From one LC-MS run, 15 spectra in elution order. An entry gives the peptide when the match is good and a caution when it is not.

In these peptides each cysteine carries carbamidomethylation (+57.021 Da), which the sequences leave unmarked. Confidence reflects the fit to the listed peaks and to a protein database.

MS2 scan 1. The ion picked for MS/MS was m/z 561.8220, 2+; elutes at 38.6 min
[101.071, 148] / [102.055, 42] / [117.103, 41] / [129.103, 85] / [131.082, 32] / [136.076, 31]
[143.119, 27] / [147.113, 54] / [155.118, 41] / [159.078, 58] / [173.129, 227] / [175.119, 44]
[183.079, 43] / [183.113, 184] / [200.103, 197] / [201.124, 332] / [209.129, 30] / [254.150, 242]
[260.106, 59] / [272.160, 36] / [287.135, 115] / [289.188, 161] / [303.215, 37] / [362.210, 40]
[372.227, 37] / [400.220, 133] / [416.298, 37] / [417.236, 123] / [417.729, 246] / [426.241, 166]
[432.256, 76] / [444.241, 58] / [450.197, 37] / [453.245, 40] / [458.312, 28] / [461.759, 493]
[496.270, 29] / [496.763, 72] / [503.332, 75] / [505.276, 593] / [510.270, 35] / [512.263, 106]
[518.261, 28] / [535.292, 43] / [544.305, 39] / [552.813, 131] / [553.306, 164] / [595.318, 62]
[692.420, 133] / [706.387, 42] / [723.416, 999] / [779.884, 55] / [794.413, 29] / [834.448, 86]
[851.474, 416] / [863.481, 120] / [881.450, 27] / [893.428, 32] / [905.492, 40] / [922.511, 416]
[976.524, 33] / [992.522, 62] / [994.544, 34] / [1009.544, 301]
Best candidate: LSAQYGSLRK [0.90]
Mass error: +9.0 ppm
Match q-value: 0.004
Neutral mass: 1121.629 Da
Matched peaks: y6 723.416; y9(2+) 505.276; y8(2+) 461.759; y8 922.511; y7 851.474; b2 201.124; y9 1009.544; y7-NH3(2+) 417.729; b3-H2O 254.150; a2 173.129; int(AQ) 200.103; b2-H2O 183.113; y7(2+) 426.241; p-NH3(2+) 553.306; imm(Q) 101.071; b4 400.220; p-H2O(2+) 552.813; y7-H2O(2+) 417.236; int(SAQ) 287.135; y7-NH3 834.448; y1-H2O 129.103; y4 503.332; y9-NH3(2+) 496.763; y9-NH3 992.522; int(SA) 159.078; y1 147.113; y6-NH3 706.387; y8-NH3(2+) 453.245; y6(2+) 362.210; y8-NH3 905.492; y3 416.298; y2 303.215; a4 372.227; int(SAQY) 450.197; b3 272.160; b9 976.524; int(SA-CO) 131.082; imm(Y) 136.076; y9-H2O(2+) 496.270

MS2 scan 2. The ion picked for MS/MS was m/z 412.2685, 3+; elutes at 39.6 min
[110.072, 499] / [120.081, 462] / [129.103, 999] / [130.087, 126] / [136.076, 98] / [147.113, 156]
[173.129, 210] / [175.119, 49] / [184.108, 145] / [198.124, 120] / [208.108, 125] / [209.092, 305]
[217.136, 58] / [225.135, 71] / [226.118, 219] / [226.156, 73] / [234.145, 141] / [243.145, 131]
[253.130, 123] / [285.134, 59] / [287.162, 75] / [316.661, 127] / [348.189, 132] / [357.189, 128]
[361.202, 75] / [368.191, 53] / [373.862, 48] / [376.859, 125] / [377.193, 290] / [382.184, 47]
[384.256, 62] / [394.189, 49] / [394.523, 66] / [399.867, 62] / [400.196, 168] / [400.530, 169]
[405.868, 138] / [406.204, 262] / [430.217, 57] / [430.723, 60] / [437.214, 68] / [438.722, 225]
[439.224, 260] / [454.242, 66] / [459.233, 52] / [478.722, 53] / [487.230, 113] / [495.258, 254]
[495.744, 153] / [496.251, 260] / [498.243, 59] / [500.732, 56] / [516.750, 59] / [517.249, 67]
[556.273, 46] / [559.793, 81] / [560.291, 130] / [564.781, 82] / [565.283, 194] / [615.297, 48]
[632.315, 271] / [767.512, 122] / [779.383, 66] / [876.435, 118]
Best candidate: NKPKPPIVITK [0.65]
Neutral mass: 1233.784 Da
Matched peaks: y1-H2O 129.103; b2-NH3 226.118; y1 147.113; b2 243.145; y1-NH3 130.087; y7 767.512; b2-H2O 225.135; y7(2+) 384.256
Looks chimeric with: NKNPFHFNSK (3+, m/z 411.54): y2 234.145; y3 348.189; b3 357.189; b4 454.242; y4 495.258; y5 632.315; y6 779.383; y7 876.435

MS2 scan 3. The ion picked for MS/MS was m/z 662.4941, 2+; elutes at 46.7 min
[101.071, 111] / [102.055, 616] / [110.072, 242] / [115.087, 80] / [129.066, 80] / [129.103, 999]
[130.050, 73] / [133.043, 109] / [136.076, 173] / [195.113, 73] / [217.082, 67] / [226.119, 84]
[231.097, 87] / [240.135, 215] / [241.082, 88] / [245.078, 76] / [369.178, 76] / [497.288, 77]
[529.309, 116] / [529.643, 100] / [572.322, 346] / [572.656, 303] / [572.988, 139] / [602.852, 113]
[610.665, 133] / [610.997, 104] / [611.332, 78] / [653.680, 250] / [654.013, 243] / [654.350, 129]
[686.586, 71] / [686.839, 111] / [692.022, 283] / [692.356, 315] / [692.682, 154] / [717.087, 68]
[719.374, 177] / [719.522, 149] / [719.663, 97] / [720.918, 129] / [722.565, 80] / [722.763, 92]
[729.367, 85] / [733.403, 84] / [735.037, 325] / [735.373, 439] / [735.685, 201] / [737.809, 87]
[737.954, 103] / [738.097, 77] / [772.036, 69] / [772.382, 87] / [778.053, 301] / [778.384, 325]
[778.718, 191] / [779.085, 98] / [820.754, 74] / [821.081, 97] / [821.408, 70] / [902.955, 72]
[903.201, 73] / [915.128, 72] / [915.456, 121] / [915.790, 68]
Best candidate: no reliable match
Neutral mass: 1322.974 Da

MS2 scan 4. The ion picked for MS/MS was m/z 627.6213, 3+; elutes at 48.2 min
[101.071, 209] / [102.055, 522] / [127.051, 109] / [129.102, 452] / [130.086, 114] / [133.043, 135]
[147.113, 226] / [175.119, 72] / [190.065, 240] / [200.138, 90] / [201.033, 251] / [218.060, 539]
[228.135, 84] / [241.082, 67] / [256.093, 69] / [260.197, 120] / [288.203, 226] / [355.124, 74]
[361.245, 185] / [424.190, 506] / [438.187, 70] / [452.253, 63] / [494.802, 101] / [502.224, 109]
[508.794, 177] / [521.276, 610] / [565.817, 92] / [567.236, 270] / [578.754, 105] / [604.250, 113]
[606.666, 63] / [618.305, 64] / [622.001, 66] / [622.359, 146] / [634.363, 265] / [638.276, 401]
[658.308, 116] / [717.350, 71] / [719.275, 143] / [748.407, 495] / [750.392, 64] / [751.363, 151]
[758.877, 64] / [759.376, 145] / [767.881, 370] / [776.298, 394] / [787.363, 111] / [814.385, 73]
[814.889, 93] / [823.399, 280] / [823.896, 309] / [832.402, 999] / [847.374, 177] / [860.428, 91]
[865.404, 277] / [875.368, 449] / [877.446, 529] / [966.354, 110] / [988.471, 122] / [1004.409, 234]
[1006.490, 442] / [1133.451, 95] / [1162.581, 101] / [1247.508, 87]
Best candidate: unknown
Neutral mass: 1879.842 Da

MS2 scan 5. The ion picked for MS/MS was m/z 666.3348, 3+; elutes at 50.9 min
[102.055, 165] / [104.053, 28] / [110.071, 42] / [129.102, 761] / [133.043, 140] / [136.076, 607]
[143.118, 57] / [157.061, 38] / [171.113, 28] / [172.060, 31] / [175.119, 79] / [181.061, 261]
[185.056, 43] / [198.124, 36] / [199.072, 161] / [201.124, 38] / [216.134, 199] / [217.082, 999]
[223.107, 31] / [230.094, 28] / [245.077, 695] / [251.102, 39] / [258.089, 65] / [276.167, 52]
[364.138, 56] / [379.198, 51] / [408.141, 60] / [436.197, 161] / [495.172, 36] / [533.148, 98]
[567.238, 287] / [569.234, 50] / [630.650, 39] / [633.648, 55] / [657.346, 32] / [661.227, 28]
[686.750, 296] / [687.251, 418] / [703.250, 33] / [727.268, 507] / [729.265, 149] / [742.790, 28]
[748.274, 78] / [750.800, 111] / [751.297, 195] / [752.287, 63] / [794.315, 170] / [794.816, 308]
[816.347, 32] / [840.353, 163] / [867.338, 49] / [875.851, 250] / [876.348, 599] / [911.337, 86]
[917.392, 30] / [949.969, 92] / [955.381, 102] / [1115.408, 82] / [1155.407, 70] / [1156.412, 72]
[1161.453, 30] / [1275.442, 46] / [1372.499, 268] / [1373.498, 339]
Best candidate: no confident match
Neutral mass: 1995.983 Da

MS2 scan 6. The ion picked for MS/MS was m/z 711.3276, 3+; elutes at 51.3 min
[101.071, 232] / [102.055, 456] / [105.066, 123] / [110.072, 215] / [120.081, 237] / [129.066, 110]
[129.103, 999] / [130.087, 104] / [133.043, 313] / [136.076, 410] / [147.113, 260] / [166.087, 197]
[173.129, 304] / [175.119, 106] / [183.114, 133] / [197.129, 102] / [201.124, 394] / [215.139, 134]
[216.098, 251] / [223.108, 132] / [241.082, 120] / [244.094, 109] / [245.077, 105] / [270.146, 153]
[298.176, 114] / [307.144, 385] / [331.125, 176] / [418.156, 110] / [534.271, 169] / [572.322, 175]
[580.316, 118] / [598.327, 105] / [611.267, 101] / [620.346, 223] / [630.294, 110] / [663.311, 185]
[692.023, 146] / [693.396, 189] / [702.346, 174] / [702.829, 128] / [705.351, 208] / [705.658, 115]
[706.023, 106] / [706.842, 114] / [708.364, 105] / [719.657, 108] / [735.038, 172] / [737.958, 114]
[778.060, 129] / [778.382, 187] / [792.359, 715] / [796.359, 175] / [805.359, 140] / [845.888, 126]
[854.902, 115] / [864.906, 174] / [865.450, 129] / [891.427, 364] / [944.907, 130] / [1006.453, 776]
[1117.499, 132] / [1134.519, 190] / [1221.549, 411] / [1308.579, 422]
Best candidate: none found
Neutral mass: 2130.961 Da
Some peaks fit a peptide that may have been co-isolated: ISSQDVEENICK (2+, m/z 711.33): y1 147.113; b2 201.124; y2 307.144; y4 534.271; y5 663.311; y6 792.359; y7 891.427; y8 1006.453; y10 1221.549; y11 1308.579

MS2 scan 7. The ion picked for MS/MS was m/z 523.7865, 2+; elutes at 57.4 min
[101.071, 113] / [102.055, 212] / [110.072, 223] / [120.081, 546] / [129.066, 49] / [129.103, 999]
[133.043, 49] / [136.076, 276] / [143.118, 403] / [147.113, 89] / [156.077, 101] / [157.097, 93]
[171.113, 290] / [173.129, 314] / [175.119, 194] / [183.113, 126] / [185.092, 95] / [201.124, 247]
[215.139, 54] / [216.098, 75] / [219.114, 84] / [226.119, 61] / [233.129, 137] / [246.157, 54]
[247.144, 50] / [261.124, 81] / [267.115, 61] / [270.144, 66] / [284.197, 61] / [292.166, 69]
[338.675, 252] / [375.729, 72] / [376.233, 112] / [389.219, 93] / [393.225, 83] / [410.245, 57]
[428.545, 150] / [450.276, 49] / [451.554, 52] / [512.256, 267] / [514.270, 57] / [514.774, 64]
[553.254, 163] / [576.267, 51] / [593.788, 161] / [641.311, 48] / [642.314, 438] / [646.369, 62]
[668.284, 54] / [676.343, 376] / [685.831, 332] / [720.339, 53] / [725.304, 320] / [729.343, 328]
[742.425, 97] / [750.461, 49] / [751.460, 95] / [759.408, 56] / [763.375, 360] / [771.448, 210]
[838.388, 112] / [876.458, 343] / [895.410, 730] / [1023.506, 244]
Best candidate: AVLSPEQFR [0.65]
Neutral mass: 1045.558 Da
Matched peaks: imm(F) 120.081; a2 143.118; y5 676.343; y6 763.375; y7 876.458; b2 171.113; y5(2+) 338.675; imm(E) 102.055; y1 175.119; imm(Q) 101.071; b3 284.197; b5-H2O 450.276

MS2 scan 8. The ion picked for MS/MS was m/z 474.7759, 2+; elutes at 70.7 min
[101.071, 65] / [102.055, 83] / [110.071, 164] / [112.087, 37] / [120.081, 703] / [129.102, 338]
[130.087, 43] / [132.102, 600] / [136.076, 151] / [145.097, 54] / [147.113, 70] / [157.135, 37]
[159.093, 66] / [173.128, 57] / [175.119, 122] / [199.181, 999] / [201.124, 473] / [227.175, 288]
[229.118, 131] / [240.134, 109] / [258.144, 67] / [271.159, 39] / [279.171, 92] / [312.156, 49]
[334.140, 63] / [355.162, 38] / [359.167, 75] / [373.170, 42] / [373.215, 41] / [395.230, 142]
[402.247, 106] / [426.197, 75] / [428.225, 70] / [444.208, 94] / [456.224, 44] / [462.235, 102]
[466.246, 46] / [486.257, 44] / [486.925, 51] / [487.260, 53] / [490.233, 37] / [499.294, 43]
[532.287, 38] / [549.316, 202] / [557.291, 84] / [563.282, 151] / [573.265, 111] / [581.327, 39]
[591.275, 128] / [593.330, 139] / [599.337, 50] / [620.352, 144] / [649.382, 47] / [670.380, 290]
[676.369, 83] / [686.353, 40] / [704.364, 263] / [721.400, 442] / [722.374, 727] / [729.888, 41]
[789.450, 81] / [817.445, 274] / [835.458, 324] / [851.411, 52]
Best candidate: LLEKDAFL [0.90]
Mass error: +4.7 ppm
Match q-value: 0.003
Neutral mass: 947.537 Da
Matched peaks: a2 199.181; y6 722.374; imm(F) 120.081; y1 132.102; y7 835.458; b6 670.380; b2 227.175; b7 817.445; y6-H2O 704.364; y5 593.330; int(EK-H2O) 240.134; int(KDAF) 462.235; int(EKDA) 444.208; y2 279.171; imm(E) 102.055; a7 789.450; int(EK) 258.144; int(DAF) 334.140; b5 599.337; int(LEKD) 486.257; int(EKD) 373.170; b5-H2O 581.327; int(EKD-H2O) 355.162

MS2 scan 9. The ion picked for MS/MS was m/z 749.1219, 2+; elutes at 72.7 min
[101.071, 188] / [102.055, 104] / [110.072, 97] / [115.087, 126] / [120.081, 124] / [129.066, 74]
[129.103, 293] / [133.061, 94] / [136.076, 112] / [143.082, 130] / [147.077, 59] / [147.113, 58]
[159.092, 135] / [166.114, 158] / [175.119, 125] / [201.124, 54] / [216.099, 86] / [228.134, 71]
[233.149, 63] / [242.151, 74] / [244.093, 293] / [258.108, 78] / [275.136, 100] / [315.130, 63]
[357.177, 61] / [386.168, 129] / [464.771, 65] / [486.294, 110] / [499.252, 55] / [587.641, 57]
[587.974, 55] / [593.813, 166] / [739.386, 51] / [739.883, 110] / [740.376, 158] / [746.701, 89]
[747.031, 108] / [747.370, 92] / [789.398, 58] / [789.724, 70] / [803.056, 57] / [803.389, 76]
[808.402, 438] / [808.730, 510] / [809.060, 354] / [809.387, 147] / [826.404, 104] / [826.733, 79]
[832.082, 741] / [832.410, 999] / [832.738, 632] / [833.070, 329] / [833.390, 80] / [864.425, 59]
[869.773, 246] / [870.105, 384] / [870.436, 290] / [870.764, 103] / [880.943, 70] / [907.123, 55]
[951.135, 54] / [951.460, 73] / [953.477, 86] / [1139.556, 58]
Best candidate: no reliable match
Neutral mass: 1496.229 Da

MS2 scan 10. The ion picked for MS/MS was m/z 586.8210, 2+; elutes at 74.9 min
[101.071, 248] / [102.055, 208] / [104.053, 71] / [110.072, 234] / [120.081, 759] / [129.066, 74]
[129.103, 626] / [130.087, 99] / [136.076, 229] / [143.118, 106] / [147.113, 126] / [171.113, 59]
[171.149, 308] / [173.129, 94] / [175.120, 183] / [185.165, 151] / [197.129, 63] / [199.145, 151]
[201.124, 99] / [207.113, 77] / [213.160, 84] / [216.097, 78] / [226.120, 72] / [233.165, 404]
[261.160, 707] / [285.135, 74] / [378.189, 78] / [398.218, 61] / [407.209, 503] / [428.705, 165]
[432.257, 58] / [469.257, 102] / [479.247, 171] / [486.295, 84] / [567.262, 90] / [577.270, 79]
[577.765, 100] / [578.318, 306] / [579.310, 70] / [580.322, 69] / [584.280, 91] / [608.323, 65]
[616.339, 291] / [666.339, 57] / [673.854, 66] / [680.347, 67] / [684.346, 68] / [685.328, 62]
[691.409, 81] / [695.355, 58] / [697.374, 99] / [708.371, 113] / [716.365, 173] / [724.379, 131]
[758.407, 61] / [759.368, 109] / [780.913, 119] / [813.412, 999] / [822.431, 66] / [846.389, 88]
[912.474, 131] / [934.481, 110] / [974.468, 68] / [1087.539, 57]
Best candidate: unassigned
Neutral mass: 1171.627 Da
Some peaks fit a peptide that may have been co-isolated: HFLAQSFNTNEDIAEKLQSPDDERK (5+, m/z 587.29): y1 147.113; b2 285.135; b3 398.218; y3 432.257; b4 469.257; b6 684.346; y6 759.368; y7 846.389; y9 1087.539

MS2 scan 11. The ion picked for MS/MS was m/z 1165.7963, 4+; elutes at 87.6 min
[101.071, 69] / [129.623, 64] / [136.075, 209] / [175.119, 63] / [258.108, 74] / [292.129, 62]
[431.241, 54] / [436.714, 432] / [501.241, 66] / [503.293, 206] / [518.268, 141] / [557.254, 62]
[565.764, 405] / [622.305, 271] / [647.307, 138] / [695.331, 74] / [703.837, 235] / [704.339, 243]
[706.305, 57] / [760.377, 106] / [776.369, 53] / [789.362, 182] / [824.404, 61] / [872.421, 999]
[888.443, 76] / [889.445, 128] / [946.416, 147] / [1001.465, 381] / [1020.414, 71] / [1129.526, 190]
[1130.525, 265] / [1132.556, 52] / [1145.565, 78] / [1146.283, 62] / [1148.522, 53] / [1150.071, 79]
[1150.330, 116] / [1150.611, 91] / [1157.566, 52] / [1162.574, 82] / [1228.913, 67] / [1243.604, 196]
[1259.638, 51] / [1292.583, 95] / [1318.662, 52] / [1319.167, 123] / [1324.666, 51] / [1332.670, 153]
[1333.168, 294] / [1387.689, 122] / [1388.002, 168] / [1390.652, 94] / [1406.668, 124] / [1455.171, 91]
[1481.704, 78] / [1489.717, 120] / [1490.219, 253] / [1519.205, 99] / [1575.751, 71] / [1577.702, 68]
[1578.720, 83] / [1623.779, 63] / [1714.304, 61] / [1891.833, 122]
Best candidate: unassigned
Neutral mass: 4659.156 Da

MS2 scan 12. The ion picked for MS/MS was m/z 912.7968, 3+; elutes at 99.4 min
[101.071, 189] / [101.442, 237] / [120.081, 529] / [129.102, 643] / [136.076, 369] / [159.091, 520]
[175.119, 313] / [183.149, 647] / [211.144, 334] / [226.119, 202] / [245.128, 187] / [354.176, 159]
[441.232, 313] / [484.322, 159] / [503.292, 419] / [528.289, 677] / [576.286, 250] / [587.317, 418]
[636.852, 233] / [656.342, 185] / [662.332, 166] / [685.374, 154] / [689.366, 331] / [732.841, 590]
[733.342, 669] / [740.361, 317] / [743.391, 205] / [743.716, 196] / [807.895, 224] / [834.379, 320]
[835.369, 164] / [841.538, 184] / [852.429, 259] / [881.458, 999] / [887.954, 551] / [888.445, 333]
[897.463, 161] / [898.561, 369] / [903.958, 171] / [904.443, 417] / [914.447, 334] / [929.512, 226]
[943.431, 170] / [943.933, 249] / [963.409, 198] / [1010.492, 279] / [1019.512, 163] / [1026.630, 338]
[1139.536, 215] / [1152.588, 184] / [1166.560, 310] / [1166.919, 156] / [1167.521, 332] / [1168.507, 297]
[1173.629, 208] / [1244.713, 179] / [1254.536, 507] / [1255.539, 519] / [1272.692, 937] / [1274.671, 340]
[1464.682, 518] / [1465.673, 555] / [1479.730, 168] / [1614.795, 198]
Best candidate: (ac)-VGYNPDKIPFVPISGFEGDNMIER [0.70]; alternatively VGYNPDK(ac)IPFVPISGFEGDNMIER [0.15]
Neutral mass: 2735.369 Da
Matched peaks (best match): y13(2+) M+1 733.342; y13(2+) 732.841; y13 M+1 1465.673; imm(F) 120.081; y11 M+1 1255.539; y13 1464.682; y11 1254.536; y16(2+) 904.443; imm(Y) 136.076; y10 1167.521; y7 834.379; y1 175.119; y8 963.409; y5 662.332; b12(2+) 685.374

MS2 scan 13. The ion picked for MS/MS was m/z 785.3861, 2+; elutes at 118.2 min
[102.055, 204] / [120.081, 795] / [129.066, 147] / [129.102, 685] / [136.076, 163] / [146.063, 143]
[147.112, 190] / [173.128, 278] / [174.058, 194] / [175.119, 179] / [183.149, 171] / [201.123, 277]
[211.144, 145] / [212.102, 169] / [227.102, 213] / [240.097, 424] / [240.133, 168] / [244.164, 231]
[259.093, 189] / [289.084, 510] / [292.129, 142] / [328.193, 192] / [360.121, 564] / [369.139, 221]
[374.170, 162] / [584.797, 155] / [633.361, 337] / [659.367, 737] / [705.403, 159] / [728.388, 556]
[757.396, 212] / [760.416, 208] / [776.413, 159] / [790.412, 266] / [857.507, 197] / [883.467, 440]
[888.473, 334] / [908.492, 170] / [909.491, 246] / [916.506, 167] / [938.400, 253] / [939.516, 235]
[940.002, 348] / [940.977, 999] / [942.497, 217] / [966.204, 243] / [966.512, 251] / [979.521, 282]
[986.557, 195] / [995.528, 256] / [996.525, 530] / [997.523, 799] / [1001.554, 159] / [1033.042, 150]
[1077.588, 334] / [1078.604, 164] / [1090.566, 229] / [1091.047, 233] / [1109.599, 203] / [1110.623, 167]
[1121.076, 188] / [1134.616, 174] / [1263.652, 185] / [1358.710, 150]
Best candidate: not identified
Neutral mass: 1568.758 Da

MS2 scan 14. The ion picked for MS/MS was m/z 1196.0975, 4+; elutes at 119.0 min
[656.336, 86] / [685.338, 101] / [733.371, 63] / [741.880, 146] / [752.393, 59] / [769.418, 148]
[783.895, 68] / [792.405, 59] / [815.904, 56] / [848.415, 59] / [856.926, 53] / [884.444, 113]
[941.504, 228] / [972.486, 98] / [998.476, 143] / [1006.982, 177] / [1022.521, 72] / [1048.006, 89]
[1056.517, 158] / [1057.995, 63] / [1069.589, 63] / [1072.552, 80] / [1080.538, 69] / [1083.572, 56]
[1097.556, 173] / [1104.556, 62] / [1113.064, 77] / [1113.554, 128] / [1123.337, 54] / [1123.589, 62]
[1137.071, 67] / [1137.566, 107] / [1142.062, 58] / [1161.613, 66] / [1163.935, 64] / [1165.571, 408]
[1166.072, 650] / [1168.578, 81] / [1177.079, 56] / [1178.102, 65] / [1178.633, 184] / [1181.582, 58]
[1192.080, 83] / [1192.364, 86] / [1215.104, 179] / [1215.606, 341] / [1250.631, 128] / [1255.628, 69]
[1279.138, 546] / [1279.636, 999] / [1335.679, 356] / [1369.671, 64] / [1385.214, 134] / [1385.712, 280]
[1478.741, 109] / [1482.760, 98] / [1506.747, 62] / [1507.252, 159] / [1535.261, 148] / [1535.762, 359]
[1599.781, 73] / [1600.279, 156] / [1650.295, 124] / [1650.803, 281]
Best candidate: none found
Neutral mass: 4780.361 Da

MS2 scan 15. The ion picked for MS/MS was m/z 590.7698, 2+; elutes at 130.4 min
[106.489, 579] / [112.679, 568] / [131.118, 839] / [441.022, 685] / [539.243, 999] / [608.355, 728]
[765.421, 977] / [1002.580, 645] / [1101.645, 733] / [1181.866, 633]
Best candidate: no peptide assigned
Neutral mass: 1179.525 Da

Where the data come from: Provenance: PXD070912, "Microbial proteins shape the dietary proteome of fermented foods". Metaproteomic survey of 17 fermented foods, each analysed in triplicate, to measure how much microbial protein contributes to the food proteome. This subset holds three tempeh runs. Experimental condition: material: tempeh; extract: SDS lysate, S-Trap tryptic peptides. For digestion, trypsin was used. Measured on Orbitrap Exploris 480 (HCD).